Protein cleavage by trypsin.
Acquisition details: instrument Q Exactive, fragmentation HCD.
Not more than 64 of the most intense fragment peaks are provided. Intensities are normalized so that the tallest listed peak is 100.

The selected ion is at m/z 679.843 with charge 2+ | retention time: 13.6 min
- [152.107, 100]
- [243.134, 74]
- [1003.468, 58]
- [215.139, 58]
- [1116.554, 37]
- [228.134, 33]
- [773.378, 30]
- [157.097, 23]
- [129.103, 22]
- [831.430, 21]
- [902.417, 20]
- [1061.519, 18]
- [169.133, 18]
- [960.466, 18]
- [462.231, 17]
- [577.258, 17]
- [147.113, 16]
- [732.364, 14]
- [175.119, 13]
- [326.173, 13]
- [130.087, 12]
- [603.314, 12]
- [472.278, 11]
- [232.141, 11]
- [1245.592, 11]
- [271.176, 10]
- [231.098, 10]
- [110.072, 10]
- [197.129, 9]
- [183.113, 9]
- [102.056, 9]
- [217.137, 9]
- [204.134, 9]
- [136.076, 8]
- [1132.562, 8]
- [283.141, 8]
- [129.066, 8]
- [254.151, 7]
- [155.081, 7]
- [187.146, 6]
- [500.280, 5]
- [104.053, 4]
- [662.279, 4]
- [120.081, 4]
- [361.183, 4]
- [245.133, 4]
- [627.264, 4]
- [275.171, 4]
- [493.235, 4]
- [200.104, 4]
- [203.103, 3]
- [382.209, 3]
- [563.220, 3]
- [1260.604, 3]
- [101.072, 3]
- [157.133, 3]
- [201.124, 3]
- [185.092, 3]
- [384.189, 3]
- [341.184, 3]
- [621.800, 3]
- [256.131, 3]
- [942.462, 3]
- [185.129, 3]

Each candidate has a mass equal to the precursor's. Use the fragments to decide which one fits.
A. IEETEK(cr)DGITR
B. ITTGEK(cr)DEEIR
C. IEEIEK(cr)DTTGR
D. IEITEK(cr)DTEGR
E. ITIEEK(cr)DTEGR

Selected: D, IEITEK(cr)DTEGR.

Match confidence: 90%
Peak labels: imm(E) 102.056, y1 175.119, internal TE-CO 203.103, a2 215.139, internal TE 231.098, y2 232.141, b2 243.134, internal EK(cr) 326.173, y3 361.183, y4 462.231, y8-H2O^2+ 493.235, y5 577.258, y6 773.378, y7 902.417, y8 1003.468, y9 1116.554, y10 1245.592